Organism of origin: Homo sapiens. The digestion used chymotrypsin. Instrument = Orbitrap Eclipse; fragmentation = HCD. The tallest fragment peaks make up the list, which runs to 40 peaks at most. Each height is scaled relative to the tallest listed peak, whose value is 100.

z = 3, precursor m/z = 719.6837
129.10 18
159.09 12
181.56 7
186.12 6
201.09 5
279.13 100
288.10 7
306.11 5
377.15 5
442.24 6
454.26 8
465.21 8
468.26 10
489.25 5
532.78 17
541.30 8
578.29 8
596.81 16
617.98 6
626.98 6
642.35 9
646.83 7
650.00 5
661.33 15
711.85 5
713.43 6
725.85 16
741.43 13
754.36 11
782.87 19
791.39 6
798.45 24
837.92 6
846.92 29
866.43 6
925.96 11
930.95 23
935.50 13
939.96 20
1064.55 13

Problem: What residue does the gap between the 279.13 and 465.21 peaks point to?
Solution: The gap comes to 186.08. The residue that fits is tryptophan (W), residue mass 186.08.

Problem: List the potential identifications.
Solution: RGVEVTVGHEQEEGGKWPY
Probability: 0.99

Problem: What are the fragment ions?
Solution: 279.13 = y2 | 846.92 = b16(2+) | 798.45 = b8 | 930.95 = b17-H2O(2+) | 939.96 = b17(2+) | 782.87 = b15(2+) | 532.78 = b10(2+) | 596.81 = b11(2+) | 725.85 = b13(2+) | 661.33 = b12(2+) | 935.50 = b9 | 741.43 = b7 | 1064.55 = b10 | 159.09 = imm W | 754.36 = b14(2+) | 468.26 = b9(2+) | 642.35 = b6 | 541.30 = b5 | 465.21 = y3 | 837.92 = b16-H2O(2+) | 442.24 = b4 | 186.12 = GK internal | 713.43 = a7